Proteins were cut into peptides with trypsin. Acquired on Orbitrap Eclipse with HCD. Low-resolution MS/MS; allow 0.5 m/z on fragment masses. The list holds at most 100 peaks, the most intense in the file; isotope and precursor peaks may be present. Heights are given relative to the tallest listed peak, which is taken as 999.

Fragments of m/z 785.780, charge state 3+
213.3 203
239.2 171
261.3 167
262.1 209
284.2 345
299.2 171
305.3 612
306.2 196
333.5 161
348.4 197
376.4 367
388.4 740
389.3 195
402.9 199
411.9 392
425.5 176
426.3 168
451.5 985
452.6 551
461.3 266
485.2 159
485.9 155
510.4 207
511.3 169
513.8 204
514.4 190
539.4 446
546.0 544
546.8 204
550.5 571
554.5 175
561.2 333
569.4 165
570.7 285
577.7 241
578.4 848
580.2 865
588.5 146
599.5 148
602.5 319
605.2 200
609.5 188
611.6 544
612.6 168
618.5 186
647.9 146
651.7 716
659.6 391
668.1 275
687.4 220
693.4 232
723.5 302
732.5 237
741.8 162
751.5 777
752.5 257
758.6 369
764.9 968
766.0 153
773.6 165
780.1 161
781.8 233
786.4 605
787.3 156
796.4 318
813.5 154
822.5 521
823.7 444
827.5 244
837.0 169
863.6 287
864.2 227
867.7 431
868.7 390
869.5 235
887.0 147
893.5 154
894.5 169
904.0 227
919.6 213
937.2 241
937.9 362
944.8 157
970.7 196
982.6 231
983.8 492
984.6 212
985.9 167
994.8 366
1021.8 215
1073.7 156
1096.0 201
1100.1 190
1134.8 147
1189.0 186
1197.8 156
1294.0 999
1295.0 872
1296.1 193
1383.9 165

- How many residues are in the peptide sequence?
  Residues: 15.

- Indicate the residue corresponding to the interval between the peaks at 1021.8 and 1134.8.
  The step is 113.0; leucine or isoleucine (L/I) has residue mass 113.1 and matches it.

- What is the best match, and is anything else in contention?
  * (tmtpro)-DM(ox)GVIFHTIEQLTVK(tmtpro), 99%

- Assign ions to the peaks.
  451.5 y1, 539.4 a2, 550.5 y2, 561.2 b7++, 578.4 y12+++, 611.6 b8++, 618.5 y8++, 651.7 y3, 668.1 b9++, 687.4 y9++, 723.5 b4, 732.5 b10++, 764.9 y4, 766.0 y4 M+1, 780.1 precursor-H2O+++, 796.4 b11++, 983.8 b6, 984.6 b6 M+1, 1021.8 y6, 1134.8 y7

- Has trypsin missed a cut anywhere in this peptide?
  Missed sites: 0.

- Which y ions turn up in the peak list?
  y1, y2, y3, y4, y6, y7, y8, y9 and y12.